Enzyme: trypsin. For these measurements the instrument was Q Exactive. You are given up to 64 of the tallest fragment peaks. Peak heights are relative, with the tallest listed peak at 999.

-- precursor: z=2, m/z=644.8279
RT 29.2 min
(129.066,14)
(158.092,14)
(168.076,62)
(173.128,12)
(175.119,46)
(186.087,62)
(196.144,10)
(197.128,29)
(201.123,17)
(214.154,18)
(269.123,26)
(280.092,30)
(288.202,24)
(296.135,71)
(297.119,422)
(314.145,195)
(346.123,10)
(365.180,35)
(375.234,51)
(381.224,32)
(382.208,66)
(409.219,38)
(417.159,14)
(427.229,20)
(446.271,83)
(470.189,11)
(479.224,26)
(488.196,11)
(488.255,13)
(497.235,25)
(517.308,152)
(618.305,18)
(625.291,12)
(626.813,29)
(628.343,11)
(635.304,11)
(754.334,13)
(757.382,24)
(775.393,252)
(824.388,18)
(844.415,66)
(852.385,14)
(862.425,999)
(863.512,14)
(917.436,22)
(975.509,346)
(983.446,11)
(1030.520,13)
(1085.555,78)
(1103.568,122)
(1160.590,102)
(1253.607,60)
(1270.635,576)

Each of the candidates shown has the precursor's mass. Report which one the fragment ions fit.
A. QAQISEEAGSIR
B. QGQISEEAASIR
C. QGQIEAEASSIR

Select B (QGQISEEAASIR). b and y ions matched to peaks: 4 for A, 14 for B and 11 for C.

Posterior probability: 0.99
Peak identities: 175.119 (y1 +R) | 288.202 (y2 +I) | 375.234 (y3 +S) | 446.271 (y4 +A) | 517.308 (y5 +A) | 775.393 (y7 +EE) | 862.425 (y8 +S) | 975.509 (y9 +I) | 488.255 (y9^2+) | 1103.568 (y10 +Q) | 1160.590 (y11 +G) | 186.087 (b2 +QG) | 314.145 (b3 +Q) | 427.229 (b4 +I) | 628.343 (y6-H2O) | 757.382 (y7-H2O) | 844.415 (y8-H2O) | 1085.555 (y10-H2O) | 168.076 (b2-H2O) | 296.135 (b3-H2O) | 297.119 (b3-NH3) | 409.219 (b4-H2O) | 497.235 (b5-NH3) | 625.291 (b6-H2O) | 754.334 (b7-H2O) | 983.446 (b10-H2O) | 158.092 (a2) | 173.128 (internal IS-CO) | 201.123 (internal IS) | 346.123 (internal SEE) | 417.159 (internal SEEA)